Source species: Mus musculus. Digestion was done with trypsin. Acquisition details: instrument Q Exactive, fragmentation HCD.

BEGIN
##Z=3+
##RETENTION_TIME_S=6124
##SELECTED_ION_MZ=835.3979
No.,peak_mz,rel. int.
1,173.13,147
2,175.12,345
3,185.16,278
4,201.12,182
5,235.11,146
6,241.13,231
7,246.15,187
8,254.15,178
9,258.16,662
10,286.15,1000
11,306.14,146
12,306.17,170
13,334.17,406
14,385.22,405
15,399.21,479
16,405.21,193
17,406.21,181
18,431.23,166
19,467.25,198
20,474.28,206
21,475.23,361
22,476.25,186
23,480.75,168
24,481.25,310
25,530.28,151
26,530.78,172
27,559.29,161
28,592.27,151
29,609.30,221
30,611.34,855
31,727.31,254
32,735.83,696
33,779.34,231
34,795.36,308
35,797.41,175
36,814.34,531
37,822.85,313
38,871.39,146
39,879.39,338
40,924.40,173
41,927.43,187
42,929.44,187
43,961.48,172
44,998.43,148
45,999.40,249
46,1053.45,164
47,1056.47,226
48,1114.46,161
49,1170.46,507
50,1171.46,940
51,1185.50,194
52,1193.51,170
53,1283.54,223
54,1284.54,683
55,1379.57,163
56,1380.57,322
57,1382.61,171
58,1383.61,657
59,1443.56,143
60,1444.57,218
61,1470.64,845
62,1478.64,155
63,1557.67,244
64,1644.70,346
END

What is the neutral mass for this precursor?
Mass (neutral) 2503.172 Da, computed as (m/z − 1.00728) × 3.

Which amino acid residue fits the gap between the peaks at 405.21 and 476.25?
Gap of 71.04 observed, consistent with residue mass 71.04 for alanine (A).

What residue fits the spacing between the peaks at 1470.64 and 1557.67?
The distance between the peaks is 87.03, which fits the residue mass of serine (S), 87.03.

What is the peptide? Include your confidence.
GLYAAATVISSPSTEELSHDQGDR
Posterior probability: 99%

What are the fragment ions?
y(1) at 175.12, YAA internal at 306.14, b(3) at 334.17, b(4) at 405.21, y(4) at 475.23, b(5) at 476.25, y(6) at 727.31, y(13)++ at 735.83, y(14)++ at 779.34, y(7) at 814.34, y(15)++ at 822.85, y(16)++ at 879.39, y(8) at 927.43, y(9) at 1056.47, y(10) at 1185.50, y(13) at 1470.64, y(14) at 1557.67, y(15) at 1644.70
Likely interfering peptide: WVVIGDENYGEGSSR [z=2] - b(2) at 286.15, y(6) at 592.27, y(11) at 1170.46, y(12) at 1283.54, y(13) at 1382.61